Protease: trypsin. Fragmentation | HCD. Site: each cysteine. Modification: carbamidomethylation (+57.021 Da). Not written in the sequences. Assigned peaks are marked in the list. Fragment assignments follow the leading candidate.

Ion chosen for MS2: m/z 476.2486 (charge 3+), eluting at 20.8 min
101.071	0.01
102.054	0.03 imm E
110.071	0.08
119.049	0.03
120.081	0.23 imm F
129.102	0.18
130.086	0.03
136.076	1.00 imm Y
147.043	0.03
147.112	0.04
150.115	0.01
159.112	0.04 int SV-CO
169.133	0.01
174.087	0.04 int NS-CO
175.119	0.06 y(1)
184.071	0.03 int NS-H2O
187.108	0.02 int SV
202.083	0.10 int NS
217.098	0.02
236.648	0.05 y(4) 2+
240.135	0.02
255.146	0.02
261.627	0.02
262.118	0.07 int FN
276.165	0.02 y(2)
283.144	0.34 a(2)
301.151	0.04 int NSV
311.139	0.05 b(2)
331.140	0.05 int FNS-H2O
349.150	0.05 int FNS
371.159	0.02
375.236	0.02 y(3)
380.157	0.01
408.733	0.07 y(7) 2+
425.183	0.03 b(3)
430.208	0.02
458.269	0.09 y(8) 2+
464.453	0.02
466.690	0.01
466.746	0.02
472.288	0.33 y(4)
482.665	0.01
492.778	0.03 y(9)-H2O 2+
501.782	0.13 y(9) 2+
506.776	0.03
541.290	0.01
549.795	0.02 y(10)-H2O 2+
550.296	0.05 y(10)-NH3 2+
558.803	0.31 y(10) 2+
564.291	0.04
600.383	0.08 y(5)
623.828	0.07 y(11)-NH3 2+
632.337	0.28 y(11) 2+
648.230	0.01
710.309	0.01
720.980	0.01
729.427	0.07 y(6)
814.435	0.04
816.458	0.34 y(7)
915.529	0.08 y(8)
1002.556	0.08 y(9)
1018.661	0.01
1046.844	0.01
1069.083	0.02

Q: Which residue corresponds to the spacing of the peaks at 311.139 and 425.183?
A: Difference 114.044, in line with asparagine (N) (residue mass 114.043).

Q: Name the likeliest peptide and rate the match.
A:
#1 YFNSVSEKPVTR, 0.99

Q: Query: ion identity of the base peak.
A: That's imm Y at m/z 136.076, in other words the immonium ion of tyrosine.

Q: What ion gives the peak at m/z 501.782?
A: Assignment for m/z 501.782: y(9) 2+, i.e. the last 9 residues (SVSEKPVTR), charge 2+.